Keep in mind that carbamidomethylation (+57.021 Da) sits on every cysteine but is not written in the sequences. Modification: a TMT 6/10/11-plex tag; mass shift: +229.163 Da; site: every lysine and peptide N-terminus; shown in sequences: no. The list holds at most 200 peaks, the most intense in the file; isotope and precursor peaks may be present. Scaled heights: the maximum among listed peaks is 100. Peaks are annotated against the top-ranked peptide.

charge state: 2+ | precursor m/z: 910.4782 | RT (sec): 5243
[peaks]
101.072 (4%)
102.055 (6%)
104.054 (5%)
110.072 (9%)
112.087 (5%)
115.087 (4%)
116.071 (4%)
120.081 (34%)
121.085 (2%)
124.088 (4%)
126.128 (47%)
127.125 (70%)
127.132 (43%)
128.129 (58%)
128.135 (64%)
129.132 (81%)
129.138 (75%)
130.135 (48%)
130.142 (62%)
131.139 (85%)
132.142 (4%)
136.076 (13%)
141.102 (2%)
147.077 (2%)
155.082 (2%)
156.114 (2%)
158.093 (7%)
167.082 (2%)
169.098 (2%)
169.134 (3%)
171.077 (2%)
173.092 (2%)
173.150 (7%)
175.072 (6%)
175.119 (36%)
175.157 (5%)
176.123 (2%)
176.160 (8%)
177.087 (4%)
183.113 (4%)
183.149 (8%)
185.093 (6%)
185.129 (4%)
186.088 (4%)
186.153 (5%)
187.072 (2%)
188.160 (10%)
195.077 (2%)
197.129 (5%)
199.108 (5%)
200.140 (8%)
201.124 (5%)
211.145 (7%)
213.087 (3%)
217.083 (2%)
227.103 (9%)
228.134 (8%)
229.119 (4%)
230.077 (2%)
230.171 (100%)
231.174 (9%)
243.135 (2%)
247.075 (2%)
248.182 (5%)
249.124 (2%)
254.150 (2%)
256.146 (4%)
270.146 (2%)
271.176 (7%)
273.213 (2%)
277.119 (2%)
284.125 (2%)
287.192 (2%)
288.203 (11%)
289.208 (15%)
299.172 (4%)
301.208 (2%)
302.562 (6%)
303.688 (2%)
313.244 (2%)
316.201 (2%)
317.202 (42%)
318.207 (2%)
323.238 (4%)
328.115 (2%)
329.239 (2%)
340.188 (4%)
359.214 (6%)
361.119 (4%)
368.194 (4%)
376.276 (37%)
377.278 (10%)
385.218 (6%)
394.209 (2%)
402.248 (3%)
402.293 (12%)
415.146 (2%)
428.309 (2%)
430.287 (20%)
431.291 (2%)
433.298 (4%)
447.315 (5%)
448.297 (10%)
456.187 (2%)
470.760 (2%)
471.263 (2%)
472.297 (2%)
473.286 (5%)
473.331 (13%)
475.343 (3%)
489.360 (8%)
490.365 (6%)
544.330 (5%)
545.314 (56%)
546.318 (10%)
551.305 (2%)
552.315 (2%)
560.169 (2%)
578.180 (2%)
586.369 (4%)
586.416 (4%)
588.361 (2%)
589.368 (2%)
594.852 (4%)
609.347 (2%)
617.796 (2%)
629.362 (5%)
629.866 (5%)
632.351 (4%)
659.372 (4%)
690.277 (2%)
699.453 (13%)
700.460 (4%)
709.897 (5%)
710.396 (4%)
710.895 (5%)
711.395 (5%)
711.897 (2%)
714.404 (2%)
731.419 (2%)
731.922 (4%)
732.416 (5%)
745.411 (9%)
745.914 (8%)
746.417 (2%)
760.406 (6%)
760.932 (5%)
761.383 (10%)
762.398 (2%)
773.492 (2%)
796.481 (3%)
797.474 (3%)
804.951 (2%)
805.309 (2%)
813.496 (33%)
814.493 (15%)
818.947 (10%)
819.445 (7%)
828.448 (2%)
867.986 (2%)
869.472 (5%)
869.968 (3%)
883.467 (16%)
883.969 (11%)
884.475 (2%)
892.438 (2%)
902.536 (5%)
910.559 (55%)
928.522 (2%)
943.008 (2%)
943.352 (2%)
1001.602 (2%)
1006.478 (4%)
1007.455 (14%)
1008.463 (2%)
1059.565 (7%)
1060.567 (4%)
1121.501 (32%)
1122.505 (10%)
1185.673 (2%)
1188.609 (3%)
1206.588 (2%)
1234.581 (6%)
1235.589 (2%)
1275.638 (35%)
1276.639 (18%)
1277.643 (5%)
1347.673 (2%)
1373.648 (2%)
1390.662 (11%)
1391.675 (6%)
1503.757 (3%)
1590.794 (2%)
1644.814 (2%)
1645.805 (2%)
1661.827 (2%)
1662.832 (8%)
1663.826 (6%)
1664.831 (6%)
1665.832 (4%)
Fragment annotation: tag ion (230.171), reporter (131.139), reporter (129.132), reporter (129.138), reporter (127.125), reporter (128.135), reporter (130.142), reporter (128.129), b3 (545.314), reporter (130.135), reporter (126.128), reporter (127.132), b1 (317.202), y1 (175.119), y11 (1275.638), y7 (813.496), b8 (1121.501), b2 (430.287), y11+i (1276.639), a1 (289.208), y7+i (814.493), b7 (1007.455), y6 (699.453), a2 (402.293), y2 (288.203), y12 (1390.662), b5 (761.383), b3+i (546.318), b8+i (1122.505), tag ion+i (231.174), int. NI-CO (200.140), int. NI (228.134), y1-NH3 (158.093), y2-NH3 (271.176), y9 (1059.565), imm E (102.055), b9 (1234.581), y3-NH3 (385.218), y12+i (1391.675), imm M (104.054), y4 (473.286), y11+2i (1277.643), imm R-NH3 (112.087), int. LN(+0.98)-CO (201.124), y5 (586.369), int. AN (186.088), y9+i (1060.567), int. LA (185.129), y6+i (700.460), b4 (632.351), reporter+i (132.142), int. MDN (361.119), int. LN(+0.98) (229.119), int. LAN (299.172), y10 (1188.609), y13 (1503.757), y3 (402.248), b1+i (318.207), int. DN (230.077), int. SE (217.083), y8 (928.522), b9+i (1235.589), b7+i (1008.463), b6 (892.438), b10 (1347.673), b2+i (431.291), a9 (1206.588), y12-NH3 (1373.648), int. MD (247.075), y1+i (176.123)
Sequences that fit:
* SLN(+0.98)SEMDNILANLR (99%)
Theoretical neutral mass: 1818.9349 Da
Precursor error: +3.8 ppm
Intensity explained: 67%
Bonds covered: 13 of 13
Source protein: Trifunctional enzyme subunit alpha, mitochondrial (Hadha, Q8BMS1)
Protein positions: 647-660

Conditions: Organism: Mus musculus. Conditions of this sample: material: skeletal muscle. The sample was digested using trypsin. Acquisition was done on Q Exactive HF.